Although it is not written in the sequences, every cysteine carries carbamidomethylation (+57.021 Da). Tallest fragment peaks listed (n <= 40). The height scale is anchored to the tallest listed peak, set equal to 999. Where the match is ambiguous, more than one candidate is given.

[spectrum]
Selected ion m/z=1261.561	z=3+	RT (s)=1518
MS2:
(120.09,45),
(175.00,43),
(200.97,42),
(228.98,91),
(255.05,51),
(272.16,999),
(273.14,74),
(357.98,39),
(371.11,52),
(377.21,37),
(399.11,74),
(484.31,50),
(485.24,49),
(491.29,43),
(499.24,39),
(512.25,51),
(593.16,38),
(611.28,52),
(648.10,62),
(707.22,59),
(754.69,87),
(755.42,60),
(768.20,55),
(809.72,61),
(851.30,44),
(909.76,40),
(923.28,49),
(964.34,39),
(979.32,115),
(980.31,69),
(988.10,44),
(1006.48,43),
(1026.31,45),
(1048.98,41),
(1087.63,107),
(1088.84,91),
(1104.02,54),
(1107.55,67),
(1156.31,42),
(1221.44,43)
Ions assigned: 120.09 immonium F | 175.00 y1+ | 200.97 a2+ | 228.98 b2+ | 255.05 y2-NH3+ | 272.16 y2+ | 491.29 b4+ | 754.69 y13++ | 768.20 b6+ | 979.32 b19-H2O++ | 1087.63 y21++ | 1221.44 b11-H2O+
Leading candidate: DIFDNYGEDGLKGGQPGPDGGGQPGAYTYQFHGDPR (confidence 60%)
Neutral mass: 3781.661 Da

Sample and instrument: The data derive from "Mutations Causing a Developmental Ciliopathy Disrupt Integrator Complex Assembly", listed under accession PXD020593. The study's record names Drosophila melanogaster and Homo sapiens. The sample: strain: S2. Digested with trypsin. For these measurements the instrument was Orbitrap Fusion. MS2 resolution: low (0.5 m/z tolerance).